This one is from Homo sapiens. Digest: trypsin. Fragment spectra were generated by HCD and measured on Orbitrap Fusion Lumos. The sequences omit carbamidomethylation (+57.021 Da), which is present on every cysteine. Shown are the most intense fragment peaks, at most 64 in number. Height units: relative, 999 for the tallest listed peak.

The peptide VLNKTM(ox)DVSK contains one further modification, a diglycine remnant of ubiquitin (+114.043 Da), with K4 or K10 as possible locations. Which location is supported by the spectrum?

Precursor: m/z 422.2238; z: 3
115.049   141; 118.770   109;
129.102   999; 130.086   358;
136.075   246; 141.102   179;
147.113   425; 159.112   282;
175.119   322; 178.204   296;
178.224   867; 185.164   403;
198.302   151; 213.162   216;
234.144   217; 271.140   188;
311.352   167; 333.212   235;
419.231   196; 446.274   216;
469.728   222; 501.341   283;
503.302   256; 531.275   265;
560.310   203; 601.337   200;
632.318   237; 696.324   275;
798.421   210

K4 fits y1 at 147.113, y3 at 333.212 and y6 at 696.324; the alternative, K10, fails to. The modification is located at K4, i.e. VLNK(gg)TM(ox)DVSK.

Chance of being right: 99%
Explained peaks:
129.10	y1-H2O
130.09	y1-NH3
147.11	y1
185.16	a2
213.16	b2
234.14	y2
333.21	y3
469.73	y7²⁺
531.28	y5-CH4SO
696.32	y6